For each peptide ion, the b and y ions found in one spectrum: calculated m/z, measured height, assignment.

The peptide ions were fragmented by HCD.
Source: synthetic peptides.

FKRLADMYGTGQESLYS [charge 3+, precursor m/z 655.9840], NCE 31
106.050 22 y1
269.113 100 y2
541.776 8 b9 2+
592.300 48 b10 2+
620.811 31 b11 2+
684.840 51 b12 2+
731.420 22 b6
749.361 56 b13 2+
792.877 93 b14 2+
849.419 38 b15 2+
862.460 23 b7
1025.524 33 b8
1183.593 10 b10
1240.614 13 b11

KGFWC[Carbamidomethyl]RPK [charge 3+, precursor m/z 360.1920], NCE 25
147.113 7 y1
186.124 1 b2
200.637 1 y3 2+
244.166 11 y2
260.139 1 b4 2+
280.652 2 y4 2+
333.192 2 b3
373.692 29 y5 2+
400.267 13 y3
418.205 5 b6 2+
447.226 15 y6 2+
466.732 4 b7 2+
475.737 100 y7 2+
519.271 2 b4
560.297 40 y4
679.302 2 b5
746.377 31 y5
835.403 1 b6

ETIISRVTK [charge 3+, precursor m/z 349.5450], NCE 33
147.113 19 y1
231.098 1 b2
248.160 7 y2
252.169 2 y4 2+
295.685 33 y5 2+
347.229 3 y3
352.227 41 y6 2+
408.769 6 y7 2+
503.330 6 y4
590.362 100 y5
703.446 41 y6
816.530 1 y7

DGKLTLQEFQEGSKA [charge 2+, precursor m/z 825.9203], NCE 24
218.150 25 y2
301.151 48 b3
305.182 9 y3
362.203 35 y4
414.235 93 b4
491.246 27 y5
515.282 48 b5
619.305 20 y6
619.307 20 y11 2+
628.366 44 b6
717.349 4 b13 2+
739.896 31 y13 2+
756.425 26 b7
766.373 38 y7
768.407 100 y14 2+
781.396 22 b14 2+
885.468 23 b8
895.416 46 y8
1023.474 65 y9
1032.536 11 b9
1136.558 52 y10
1160.595 16 b10
1237.606 83 y11
1289.637 14 b11
1346.659 6 b12
1350.690 40 y12
1433.691 10 b13

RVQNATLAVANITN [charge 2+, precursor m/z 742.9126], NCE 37
133.061 32 y1
234.108 40 y2
347.193 2 y3
384.235 3 b3
392.227 20 b7 2+
427.746 40 b8 2+
477.280 7 b9 2+
498.278 3 b4
512.799 1 b10 2+
626.362 8 b12 2+
670.363 19 b6
783.447 35 b7
854.484 100 b8
953.553 35 b9
1024.590 29 b10
1138.633 59 b11
1251.717 3 b12

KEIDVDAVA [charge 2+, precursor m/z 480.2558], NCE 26
189.123 8 y2
258.145 1 b2
260.160 1 y3
293.166 1 b5 2+
350.679 4 b6 2+
371.229 2 b3
375.187 1 y4
386.198 4 b7 2+
435.732 1 b8 2+
486.256 3 b4
585.324 6 b5
700.351 26 b6
771.388 100 b7
870.457 12 b8